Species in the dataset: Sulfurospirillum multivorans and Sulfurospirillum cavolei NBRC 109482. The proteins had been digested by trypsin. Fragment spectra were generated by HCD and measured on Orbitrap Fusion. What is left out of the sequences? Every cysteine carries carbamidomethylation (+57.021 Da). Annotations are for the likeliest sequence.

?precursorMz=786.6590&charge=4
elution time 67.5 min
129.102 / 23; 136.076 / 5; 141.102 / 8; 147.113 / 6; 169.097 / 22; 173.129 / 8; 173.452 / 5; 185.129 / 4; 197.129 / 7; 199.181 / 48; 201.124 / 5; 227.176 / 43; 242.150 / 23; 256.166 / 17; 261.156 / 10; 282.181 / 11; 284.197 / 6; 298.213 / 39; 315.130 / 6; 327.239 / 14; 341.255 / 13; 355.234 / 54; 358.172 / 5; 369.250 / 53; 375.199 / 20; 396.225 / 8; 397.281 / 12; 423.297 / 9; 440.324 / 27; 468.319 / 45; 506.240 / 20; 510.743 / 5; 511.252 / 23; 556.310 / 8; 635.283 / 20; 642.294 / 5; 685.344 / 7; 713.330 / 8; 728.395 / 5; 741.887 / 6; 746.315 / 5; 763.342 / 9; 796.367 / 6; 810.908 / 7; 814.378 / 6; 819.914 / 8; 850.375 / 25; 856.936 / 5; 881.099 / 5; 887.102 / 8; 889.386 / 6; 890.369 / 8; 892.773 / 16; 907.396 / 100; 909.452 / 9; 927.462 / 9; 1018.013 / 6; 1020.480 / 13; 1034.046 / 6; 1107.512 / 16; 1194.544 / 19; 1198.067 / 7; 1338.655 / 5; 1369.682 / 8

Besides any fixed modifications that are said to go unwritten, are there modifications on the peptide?
Nope.

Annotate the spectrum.
147.113 (y(1)) | 261.156 (y(2)) | 375.199 (y(3)) | 506.240 (y(4)) | 635.283 (y(5)) | 763.342 (y(6)) | 850.375 (y(7)) | 907.396 (y(8)) | 1020.480 (y(9)) | 510.743 (y(9)++) | 1107.512 (y(10)) | 1194.544 (y(11)) | 1018.013 (y(19)++) | 1198.067 (y(22)++) | 1338.655 (y(25)++) | 892.773 (y(25)+++) | 227.176 (b(2)) | 298.213 (b(3)) | 369.250 (b(4)) | 468.319 (b(5)) | 129.102 (y(1)-H2O) | 358.172 (y(3)-NH3) | 746.315 (y(6)-NH3) | 889.386 (y(8)-H2O) | 890.369 (y(8)-NH3) | 199.181 (a(2)) | 341.255 (a(4)) | 440.324 (a(5)) | 141.102 (int PA-CO) | 169.097 (int PA) | 173.129 (int IS-CO) | 185.129 (int LA) | 197.129 (int VP) | 201.124 (int IS) | 242.150 (int QI) | 256.166 (int LAA) | 282.181 (int PAI) | 315.130 (int GEQ) | 355.234 (int LAAV) | 396.225 (int PAIN) | 511.252 (int PAIND) | 642.294 (int PAINDM)

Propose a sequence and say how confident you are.
#1 LLAAVPAINDMATIKGEQISSIGSQEMNNK (0.99)